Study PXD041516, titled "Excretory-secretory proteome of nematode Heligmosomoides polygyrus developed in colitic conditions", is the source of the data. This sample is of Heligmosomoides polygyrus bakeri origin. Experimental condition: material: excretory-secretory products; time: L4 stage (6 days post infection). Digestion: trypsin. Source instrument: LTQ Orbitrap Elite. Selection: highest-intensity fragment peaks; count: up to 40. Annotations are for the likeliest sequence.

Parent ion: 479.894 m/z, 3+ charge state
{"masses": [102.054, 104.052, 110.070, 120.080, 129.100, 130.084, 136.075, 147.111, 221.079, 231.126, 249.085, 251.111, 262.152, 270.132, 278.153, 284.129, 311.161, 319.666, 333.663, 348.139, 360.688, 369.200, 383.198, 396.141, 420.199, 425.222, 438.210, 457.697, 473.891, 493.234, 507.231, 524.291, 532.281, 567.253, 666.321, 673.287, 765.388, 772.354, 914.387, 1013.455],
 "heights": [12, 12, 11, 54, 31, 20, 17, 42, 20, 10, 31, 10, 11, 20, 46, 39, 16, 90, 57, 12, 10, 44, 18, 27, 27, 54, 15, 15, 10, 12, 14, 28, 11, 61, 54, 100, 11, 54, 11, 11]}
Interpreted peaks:
- 147.111: y1 +K
- 278.153: y2 +M
- 425.222: y3 +F
- 524.291: y4 +V
- 673.287: y5 +C[+45.9877]
- 772.354: y6 +V
- 438.210: b4
- 567.253: b5 +E
- 284.129: b5++
- 666.321: b6 +V
- 333.663: b6++
- 765.388: b7 +V
- 383.198: b7++
- 914.387: b8 +C[+45.9877]
- 457.697: b8++
- 1013.455: b9 +V
- 507.231: b9++
- 130.084: y1-NH3
- 420.199: b4-H2O
- 473.891: prec-H2O+++
- 348.139: int VVC[+45.9877]
- 396.141: int C[+45.9877]VF
- 102.054: E immonium
- 104.052: M immonium
- 110.070: H immonium
- 120.080: F immonium
Proposed sequence: DGKHEVVC[+45.9877]VFMK (99%)
Modifications: methylthio (MMTS) blocking on C8
Chemical formula: C62H100N16O17S3
Theoretical neutral mass: 1436.6614 Da
Bonds covered: 8 of 11
From protein: Novel secreted protein 16 (nsp-16, G3C8V7)
Location: 141-152
Measured neutral mass: 1436.660 Da